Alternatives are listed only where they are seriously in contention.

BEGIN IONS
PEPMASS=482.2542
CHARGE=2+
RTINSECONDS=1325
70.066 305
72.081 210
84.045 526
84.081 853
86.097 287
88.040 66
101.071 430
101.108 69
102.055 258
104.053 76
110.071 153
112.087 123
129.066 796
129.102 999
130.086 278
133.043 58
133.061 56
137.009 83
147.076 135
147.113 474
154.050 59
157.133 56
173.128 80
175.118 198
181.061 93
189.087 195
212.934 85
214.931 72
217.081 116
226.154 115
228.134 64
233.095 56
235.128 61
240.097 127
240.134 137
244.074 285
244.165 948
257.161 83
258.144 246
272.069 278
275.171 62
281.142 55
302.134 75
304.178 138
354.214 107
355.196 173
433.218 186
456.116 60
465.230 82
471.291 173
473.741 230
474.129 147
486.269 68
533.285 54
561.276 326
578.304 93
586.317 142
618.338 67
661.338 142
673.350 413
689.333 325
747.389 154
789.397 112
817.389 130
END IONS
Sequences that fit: {"RFEQQQK": "strong, 95%"}
Modifications: none | Elemental formula: C41H66N14O13 | Theoretical neutral mass: 962.4934 Da | Matched intensity: 47% | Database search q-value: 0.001 | Observed mass: 962.494 Da | Order not fixed by the main ion series: R1-F2
Explained peaks: 84.045 (imm. E-18) | 84.081 (imm. K-17) | 101.071 (imm. Q) | 101.108 (imm. K) | 102.055 (imm. E) | 112.087 (imm. R-17) | 129.102 (y1-18) | 130.086 (y1-17) | 147.113 (y1) | 257.161 (y2-18) | 258.144 (y2-17) | 275.171 (y2) | 281.142 (b4(2+)) | 304.178 (b2) | 433.218 (b3) | 473.741 (prec-17(2+)) | 533.285 (a4) | 561.276 (b4) | 661.338 (a5) | 689.333 (b5) | 789.397 (a6) | 817.389 (b6)

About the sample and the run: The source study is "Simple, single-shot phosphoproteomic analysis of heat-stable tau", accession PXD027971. Species listed for the study: Macaca mulatta and Rattus norvegicus. Experimental condition: material: dorsolateral prefrontal cortex; time: 25.3 years of age; age group: aged; extract: heat-stable fraction, total lysate (unenriched). enzyme=trypsin. The spectra were recorded on Q Exactive.